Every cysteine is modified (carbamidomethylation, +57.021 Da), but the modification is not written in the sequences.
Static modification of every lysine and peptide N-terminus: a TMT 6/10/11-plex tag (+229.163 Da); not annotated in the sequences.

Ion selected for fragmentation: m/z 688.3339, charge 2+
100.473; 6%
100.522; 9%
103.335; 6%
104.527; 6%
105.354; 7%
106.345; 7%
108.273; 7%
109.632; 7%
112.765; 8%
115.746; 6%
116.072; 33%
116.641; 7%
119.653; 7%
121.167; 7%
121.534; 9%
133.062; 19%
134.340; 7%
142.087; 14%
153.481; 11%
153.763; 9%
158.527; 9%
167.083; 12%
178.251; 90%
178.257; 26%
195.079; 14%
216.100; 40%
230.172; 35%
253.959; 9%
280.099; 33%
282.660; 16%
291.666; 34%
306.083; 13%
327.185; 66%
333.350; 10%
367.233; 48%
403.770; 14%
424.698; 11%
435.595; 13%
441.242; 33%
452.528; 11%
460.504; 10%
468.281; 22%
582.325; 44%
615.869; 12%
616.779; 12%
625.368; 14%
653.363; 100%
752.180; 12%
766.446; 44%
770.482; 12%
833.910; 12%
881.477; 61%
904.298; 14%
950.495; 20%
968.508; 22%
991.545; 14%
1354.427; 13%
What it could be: {"HTNALDSQM[Oxidation]N": "near certain"}
Formula: C52[13C]4H91N16[15N]O21S
Monoisotopic mass: 1374.6401 Da
Precursor error: +9.6 ppm
Explained intensity: 46%
Backbone bonds with an ion: 9 of 9
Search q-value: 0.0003
Source protein: Molybdopterin oxidoreductase (Dhaf_1907, B8FQQ8)
Position in protein: 377-386
Organism: Desulfitobacterium hafniense
Termini: one end was not made by the enzyme
Peak annotations:
100.473; 6% unassigned
100.522; 9% unassigned
103.335; 6% unassigned
104.527; 6% unassigned
105.354; 7% unassigned
106.345; 7% unassigned
108.273; 7% unassigned
109.632; 7% unassigned
112.765; 8% unassigned
115.746; 6% unassigned
116.072; 33% unassigned
116.641; 7% unassigned
119.653; 7% unassigned
121.167; 7% unassigned
121.534; 9% unassigned
133.062; 19% y(1)
134.340; 7% unassigned
142.087; 14% unassigned
153.481; 11% unassigned
153.763; 9% unassigned
158.527; 9% unassigned
167.083; 12% unassigned
178.251; 90% unassigned
178.257; 26% unassigned
195.079; 14% unassigned
216.100; 40% y(2)-CH4SO
230.172; 35% intact tag
253.959; 9% unassigned
280.099; 33% y(2)
282.660; 16% unassigned
291.666; 34% unassigned
306.083; 13% unassigned
327.185; 66% unassigned
333.350; 10% unassigned
367.233; 48% b(1)
403.770; 14% unassigned
424.698; 11% unassigned
435.595; 13% unassigned
441.242; 33% b(6)++
452.528; 11% unassigned
460.504; 10% unassigned
468.281; 22% b(2)
582.325; 44% b(3)
615.869; 12% unassigned
616.779; 12% unassigned
625.368; 14% a(4)
653.363; 100% b(4)
752.180; 12% unassigned
766.446; 44% b(5)
770.482; 12% unassigned
833.910; 12% unassigned
881.477; 61% b(6)
904.298; 14% unassigned
950.495; 20% b(7)-H2O
968.508; 22% b(7)
991.545; 14% unassigned
1354.427; 13% unassigned

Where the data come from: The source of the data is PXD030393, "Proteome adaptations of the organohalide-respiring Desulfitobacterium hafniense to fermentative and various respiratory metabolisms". The sample is from Desulfitobacterium hafniense DCB-2. Recorded for this sample: strain: DCB-2; material: cells; extract: OFF-Gel peptide fraction; fraction: 04. Protein cleavage by trypsin. Instrument: Orbitrap Fusion Lumos (fragmentation by HCD).